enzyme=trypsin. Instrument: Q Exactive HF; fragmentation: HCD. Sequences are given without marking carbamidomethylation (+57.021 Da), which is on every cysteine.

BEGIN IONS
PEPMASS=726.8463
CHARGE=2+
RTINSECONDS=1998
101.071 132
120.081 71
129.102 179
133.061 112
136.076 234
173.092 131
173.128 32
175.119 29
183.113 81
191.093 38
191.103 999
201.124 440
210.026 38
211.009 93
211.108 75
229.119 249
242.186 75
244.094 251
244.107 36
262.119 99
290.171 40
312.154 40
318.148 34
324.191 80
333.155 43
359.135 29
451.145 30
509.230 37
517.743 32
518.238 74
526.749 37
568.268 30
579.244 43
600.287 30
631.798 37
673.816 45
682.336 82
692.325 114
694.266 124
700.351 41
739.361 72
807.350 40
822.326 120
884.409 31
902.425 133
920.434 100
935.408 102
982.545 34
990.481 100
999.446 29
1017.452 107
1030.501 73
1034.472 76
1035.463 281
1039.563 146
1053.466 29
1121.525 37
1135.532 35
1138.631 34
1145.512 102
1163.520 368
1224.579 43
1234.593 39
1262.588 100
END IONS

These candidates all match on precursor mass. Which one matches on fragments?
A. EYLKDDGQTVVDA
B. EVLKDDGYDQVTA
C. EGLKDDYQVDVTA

Candidate B. b and y ion matches: 0 for A, 11 for B and 5 for C.

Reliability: almost certain, 99%
Matched peaks: [(101.071, "imm(Q)"), (136.076, "imm(Y)"), (173.092, "y2-18"), (191.103, "y2"), (201.124, "a2"), (211.108, "b2-18"), (229.119, "b2"), (242.186, "internal LK"), (244.094, "internal DQ"), (290.171, "y3"), (324.191, "b3-18"), (451.145, "internal DDGY"), (509.230, "b9-18^2"), (518.238, "b9^2"), (631.798, "b11^2"), (682.336, "b6-18"), (700.351, "b6"), (739.361, "b7-18"), (902.425, "b8-18"), (920.434, "b8"), (1017.452, "b9-18"), (1035.463, "b9"), (1135.532, "a10"), (1145.512, "b10-18"), (1163.520, "b10"), (1224.579, "y11"), (1234.593, "a11"), (1262.588, "b11")]